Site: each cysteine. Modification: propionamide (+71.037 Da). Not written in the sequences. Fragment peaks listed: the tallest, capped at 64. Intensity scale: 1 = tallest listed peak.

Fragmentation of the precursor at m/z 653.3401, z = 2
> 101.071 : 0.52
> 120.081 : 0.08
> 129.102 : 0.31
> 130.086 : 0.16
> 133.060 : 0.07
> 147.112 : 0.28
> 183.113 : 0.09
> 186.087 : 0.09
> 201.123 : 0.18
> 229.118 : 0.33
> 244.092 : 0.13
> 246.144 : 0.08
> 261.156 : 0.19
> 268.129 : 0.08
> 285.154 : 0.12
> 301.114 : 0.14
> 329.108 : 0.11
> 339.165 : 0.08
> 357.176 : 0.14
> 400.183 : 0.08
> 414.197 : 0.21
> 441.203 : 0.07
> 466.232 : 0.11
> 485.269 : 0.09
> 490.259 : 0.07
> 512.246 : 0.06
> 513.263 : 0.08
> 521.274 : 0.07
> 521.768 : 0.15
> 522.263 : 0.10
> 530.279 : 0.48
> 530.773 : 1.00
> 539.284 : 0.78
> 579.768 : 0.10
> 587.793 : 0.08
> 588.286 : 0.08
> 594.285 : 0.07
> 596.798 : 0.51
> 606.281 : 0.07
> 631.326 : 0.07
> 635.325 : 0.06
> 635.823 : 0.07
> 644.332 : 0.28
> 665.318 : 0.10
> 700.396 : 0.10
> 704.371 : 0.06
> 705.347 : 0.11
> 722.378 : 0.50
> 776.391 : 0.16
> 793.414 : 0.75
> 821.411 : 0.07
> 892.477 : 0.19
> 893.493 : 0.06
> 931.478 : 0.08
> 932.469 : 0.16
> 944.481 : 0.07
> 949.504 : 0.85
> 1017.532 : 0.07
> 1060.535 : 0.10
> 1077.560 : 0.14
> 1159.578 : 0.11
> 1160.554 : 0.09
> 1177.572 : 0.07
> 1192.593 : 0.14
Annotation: -
Candidate: no peptide assigned

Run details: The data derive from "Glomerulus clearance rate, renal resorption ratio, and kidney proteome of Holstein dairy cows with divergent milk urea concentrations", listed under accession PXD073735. The analysed material came from Bos taurus. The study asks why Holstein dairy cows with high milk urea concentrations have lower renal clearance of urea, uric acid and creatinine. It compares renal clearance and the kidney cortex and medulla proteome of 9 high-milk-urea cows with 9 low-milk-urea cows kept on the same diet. Conditions of this sample: strain: German Holstein; material: kidney cortex and medulla; medium: total mixed ration, 15% crude protein. Digestion protease: trypsin. Instrument | Q Exactive HF.